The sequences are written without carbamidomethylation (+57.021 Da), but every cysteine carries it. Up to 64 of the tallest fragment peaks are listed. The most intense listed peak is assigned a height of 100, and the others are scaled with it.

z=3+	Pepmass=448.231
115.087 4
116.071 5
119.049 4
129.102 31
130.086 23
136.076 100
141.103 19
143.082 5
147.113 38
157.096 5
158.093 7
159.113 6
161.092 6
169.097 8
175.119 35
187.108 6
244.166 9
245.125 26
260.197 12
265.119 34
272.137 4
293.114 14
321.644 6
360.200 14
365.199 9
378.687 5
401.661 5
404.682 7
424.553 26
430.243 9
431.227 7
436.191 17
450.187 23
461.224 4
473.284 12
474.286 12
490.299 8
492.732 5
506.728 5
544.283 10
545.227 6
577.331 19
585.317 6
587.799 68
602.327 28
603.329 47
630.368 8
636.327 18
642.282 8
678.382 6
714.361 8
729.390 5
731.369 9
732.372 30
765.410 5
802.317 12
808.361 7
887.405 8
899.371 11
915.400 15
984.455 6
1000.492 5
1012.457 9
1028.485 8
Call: APSGRDEPCLLK (0.99)
Formula: C56H95N17O19S
Monoisotopic mass: 1341.6711 Da
Matched intensity: 29%
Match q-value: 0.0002
Species: Homo sapiens
Measured neutral mass: 1341.671 Da
Stretches of unproven order: G4-E7, P8-L10
Peaks accounted for:
147.113 → y1 +K
260.197 → y2 +L
630.368 → y5 +PCL
544.283 → y9++
587.799 → y10++ +S
636.327 → y11++ +P
424.553 → y11+++
169.097 → b2 +AP
129.102 → y1-H2O
130.086 → y1-NH3
141.103 → a2
642.282 → PSGRDE internal

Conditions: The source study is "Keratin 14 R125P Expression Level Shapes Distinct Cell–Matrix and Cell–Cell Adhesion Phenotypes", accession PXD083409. Sample species: Homo sapiens. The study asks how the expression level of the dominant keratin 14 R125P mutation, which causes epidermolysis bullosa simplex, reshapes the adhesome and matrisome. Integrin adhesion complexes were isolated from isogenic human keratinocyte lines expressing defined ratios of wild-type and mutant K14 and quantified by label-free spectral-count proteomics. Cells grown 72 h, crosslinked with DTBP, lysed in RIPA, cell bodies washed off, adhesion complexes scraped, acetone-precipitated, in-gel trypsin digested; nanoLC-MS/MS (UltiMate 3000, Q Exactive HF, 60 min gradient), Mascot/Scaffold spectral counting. Sample conditions: material: integrin adhesion complexes from keratinocytes; time: 72 h culture; extract: DTBP-crosslinked integrin adhesion complex isolation, in-gel trypsin digestion. Proteolysis: trypsin. The measurements were made on Q Exactive HF.